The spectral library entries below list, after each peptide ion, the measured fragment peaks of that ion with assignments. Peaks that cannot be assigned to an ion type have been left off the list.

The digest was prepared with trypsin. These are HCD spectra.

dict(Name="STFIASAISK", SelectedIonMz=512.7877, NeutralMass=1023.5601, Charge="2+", peaks=[(120.081, 100, "imm F"), (129.103, 13, "y1-18"), (130.087, 6, "y1-17"), (147.114, 9, "y1"), (157.134, 6, "int. IA-28"), (159.077, 3, "int. AS"), (161.093, 26, "a2"), (171.077, 10, "b2-18"), (185.130, 5, "int. IA"), (189.088, 18, "b2"), (201.125, 4, "int. IS"), (212.104, 6, "int. ASA-18"), (216.135, 4, "y2-18"), (230.115, 5, "int. ASA"), (233.166, 16, "int. FI-28"), (234.145, 21, "y2"), (261.162, 7, "int. FI"), (272.163, 4, "int. IAS"), (318.146, 23, "b3-18"), (336.158, 4, "b3"), (343.199, 8, "int. IASA"), (347.230, 9, "y3"), (418.268, 3, "y4"), (419.231, 2, "int. FIAS"), (505.300, 13, "y5"), (558.326, 2, "y6-18"), (576.337, 44, "y6"), (689.422, 26, "y7"), (836.492, 20, "y8")])
Confidence in the match: very high, 99%

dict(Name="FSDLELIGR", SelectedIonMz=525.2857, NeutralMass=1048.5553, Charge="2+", peaks=[(120.081, 100, "imm F"), (158.093, 6, "y1-17"), (175.120, 25, "y1"), (207.114, 16, "a2"), (232.141, 7, "y2"), (235.110, 5, "b2"), (345.226, 5, "y3"), (350.135, 7, "b3"), (458.311, 11, "y4"), (587.354, 15, "y5"), (700.441, 14, "y6"), (815.466, 18, "y7"), (902.497, 19, "y8")])
Confidence in the match: very high, 99%